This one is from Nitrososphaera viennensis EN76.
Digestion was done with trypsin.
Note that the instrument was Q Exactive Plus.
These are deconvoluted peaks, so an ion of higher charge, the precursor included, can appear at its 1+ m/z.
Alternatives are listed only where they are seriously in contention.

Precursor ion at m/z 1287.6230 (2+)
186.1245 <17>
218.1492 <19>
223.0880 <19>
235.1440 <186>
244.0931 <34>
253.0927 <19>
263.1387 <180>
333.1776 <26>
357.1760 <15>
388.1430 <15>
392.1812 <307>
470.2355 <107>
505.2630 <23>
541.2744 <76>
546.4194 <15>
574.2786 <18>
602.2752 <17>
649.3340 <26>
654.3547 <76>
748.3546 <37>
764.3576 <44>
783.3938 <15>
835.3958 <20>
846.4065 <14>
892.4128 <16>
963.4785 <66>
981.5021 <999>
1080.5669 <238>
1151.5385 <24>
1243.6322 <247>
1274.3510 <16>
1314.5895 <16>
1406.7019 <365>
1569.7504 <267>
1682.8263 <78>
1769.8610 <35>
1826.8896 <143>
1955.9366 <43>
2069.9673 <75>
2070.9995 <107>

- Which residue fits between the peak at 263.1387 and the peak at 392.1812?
  Observed difference: 129.0425. Matching residue: glutamate (E). Residue mass: 129.0426.

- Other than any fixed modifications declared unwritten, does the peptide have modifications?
  No, none.

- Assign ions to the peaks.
  218.1492  y2
333.1776  y3
470.2355  y4
541.2744  y5
654.3547  y6
783.3938  y7
981.5021  y9
1080.5669  y10
1243.6322  y11
1406.7019  y12
1569.7504  y13
1682.8263  y14
1769.8610  y15
1826.8896  y16
1955.9366  y17
2069.9673  y18
263.1387  b2
392.1812  b3
505.2630  b4
748.3546  b6
892.4128  b8
963.4785  y9-18
602.2752  b5-17
1151.5385  b10-17
1314.5895  b11-17
235.1440  a2
244.0931  internal NE
253.0927  internal HD
357.1760  internal EIN
388.1430  internal NEGS
649.3340  internal PTELAH

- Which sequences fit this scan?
  YVEINEGSLYYYVPTELAHDAK [firm, 99%]

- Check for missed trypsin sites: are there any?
  No.

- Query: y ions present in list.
  y2, y3, y4, y5, y6, y7, y9, y10, y11, y12, y13, y14, y15, y16, y17 and y18.